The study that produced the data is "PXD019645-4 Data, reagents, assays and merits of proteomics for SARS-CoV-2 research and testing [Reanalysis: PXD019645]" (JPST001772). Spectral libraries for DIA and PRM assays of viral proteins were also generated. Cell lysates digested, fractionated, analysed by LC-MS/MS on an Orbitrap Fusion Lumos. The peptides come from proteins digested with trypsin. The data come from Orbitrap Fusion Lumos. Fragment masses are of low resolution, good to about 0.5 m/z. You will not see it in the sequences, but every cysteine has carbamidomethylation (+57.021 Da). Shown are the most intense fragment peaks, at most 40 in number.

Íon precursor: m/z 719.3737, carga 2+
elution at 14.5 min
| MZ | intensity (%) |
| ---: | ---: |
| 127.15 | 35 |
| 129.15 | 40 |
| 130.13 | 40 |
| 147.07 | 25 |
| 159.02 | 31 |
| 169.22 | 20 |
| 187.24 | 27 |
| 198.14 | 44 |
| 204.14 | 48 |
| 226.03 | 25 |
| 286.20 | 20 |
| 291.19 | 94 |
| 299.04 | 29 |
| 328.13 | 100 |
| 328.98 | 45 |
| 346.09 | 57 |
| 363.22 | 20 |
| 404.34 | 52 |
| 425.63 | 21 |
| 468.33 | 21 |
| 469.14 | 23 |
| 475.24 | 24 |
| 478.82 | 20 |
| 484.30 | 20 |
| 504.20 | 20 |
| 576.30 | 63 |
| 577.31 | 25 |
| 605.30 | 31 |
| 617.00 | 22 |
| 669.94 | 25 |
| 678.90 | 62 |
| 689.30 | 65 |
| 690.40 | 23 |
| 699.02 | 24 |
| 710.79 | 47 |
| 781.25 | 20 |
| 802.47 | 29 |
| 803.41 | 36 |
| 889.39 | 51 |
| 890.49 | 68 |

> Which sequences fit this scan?
QSM[+15.9949]WSLLTALSGK
Assignment confidence: confident, 99%

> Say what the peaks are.
291.19 = y_3+, 689.30 = y_7+, 576.30 = y_6+, 346.09 = b_3-NH3+, 404.34 = y_4+, 889.39 = y_9+, 204.14 = y_2+, 198.14 = b_2-H2O+, 129.15 = y_1-H2O+, 159.02 = immonium W, 802.47 = y_8+, 147.07 = y_1+, 577.31 = y_6+ isotope, 475.24 = y_5+, 690.40 = y_7+ isotope, 363.22 = b_3+

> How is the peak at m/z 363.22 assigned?
The signal at m/z 363.22 is annotated b_3+: the first 3 residues (QSM), charge 1+.